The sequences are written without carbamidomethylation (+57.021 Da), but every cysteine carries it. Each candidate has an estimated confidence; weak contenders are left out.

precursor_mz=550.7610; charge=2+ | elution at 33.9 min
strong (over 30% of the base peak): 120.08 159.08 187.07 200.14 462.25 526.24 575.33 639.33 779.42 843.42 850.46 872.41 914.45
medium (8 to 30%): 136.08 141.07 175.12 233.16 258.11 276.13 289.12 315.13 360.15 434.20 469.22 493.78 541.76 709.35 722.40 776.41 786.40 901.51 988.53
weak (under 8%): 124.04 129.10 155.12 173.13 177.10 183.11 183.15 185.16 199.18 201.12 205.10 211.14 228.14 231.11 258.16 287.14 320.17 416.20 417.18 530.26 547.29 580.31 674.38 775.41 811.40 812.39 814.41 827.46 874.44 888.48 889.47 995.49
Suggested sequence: GEAGFIGFM[Oxidation]R
Match confidence: confident
PTMs: oxidation on M9
Precursor neutral mass: 1099.507 Da
Fragment annotation:
- 175.12: y1
- 469.22: y3
- 526.24: y4
- 639.33: y5
- 320.17: y5++
- 786.40: y6
- 843.42: y7
- 914.45: y8
- 187.07: b2
- 258.11: b3
- 315.13: b4
- 575.33: y5-CH4SO
- 722.40: y6-CH4SO
- 779.42: y7-CH4SO
- 850.46: y8-CH4SO
- 159.08: a2
- 287.14: a4
- 541.76: parent-H2O++
- 177.10: internal GF-CO
- 205.10: internal GF
- 276.13: internal AGF
- 120.08: imm. F

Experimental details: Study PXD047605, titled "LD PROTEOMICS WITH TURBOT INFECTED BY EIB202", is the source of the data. This one is from Scophthalmus maximus. Sample details: material: liver lipid droplets; time: 48 hours post-injection; treatment: PBS injection (control). Digestion protease: trypsin. Fragmentation: HCD; instrument: Q Exactive HF.